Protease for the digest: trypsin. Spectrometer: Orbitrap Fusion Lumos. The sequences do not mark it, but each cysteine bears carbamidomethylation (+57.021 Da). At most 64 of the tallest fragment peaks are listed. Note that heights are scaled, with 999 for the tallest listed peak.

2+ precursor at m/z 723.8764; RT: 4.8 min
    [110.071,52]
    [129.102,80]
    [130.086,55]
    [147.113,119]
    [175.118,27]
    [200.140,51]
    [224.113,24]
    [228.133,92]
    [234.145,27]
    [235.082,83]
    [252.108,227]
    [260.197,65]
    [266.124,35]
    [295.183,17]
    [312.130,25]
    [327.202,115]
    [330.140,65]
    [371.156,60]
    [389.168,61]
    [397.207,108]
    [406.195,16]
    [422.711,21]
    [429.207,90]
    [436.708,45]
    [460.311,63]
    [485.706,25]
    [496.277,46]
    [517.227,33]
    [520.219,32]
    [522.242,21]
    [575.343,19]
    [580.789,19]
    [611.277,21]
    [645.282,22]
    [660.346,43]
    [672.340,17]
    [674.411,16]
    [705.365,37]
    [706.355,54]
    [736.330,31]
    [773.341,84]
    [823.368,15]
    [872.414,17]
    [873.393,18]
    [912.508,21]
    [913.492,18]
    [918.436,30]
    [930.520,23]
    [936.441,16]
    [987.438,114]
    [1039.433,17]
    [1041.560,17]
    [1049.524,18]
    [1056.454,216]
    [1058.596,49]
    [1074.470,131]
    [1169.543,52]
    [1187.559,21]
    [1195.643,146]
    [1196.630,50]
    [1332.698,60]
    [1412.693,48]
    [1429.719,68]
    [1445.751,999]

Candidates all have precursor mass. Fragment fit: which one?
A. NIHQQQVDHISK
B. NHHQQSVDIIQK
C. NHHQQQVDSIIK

The answer is C, NHHQQQVDSIIK.

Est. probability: 0.99
Fragment ions:
110.071 → immonium H
129.102 → y1-H2O
130.086 → y1-NH3
147.113 → y1
200.140 → internal-QV-CO
224.113 → a2
228.133 → internal-QV
235.082 → b2-NH3
252.108 → b2
260.197 → y2
266.124 → internal-HQ
371.156 → b3-H2O
389.168 → b3
436.708 → b7(2+)
460.311 → y4
485.706 → b8-NH3(2+)
517.227 → b4
522.242 → internal-HQQQ
575.343 → y5
645.282 → b5
674.411 → y6
773.341 → b6
872.414 → b7
912.508 → y8-H2O
913.492 → y8-NH3
930.520 → y8
987.438 → b8
1041.560 → y9-NH3
1056.454 → b9-H2O
1058.596 → y9
1074.470 → b9
1169.543 → b10-H2O
1187.559 → b10
1195.643 → y10
1332.698 → y11